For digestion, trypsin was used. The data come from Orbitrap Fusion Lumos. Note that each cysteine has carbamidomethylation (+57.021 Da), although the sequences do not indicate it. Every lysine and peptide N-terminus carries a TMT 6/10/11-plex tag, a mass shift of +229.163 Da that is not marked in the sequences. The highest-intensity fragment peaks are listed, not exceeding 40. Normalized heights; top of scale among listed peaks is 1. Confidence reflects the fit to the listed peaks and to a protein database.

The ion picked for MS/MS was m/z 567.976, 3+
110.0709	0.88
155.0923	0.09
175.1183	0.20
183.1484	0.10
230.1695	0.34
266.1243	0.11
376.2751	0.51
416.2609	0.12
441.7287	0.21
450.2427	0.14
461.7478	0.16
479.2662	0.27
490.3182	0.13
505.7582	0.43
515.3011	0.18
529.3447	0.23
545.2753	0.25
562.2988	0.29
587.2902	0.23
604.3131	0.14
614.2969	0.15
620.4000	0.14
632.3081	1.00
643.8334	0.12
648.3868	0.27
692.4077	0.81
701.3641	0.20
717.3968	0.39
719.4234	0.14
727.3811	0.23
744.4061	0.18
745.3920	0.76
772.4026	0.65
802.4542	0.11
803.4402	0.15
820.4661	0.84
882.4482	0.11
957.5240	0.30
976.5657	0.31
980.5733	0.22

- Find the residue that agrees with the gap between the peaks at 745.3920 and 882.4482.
  gap=137.0562; residue=histidine (H); residue mass=137.0589

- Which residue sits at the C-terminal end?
  The residue is arginine (R).

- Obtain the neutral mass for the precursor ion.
  By the relation M = (m/z − 1.00728) × 3, M is 1700.906 Da.

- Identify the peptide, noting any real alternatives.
  DAESIHQYLLQR (prob. 99%)

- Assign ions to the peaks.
  632.3081: b4
110.0709: H immonium
820.4661: y6
692.4077: y5
745.3920: b5
505.7582: b7^2+
717.3968: a5
230.1695: whole tag
957.5240: y7
562.2988: parent-NH3^3+
479.2662: y7^2+
545.2753: b3
727.3811: b5-H2O
529.3447: y4
587.2902: b8^2+
441.7287: b6^2+
175.1183: y1
614.2969: b4-H2O
803.4402: y6-NH3
604.3131: a4
416.2609: y3
643.8334: b9^2+
266.1243: internal HQ
882.4482: b6

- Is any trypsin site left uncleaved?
  No site was missed.

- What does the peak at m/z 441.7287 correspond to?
  Peak m/z 441.7287 -> b6^2+: the first 6 residues (DAESIH), charge 2+.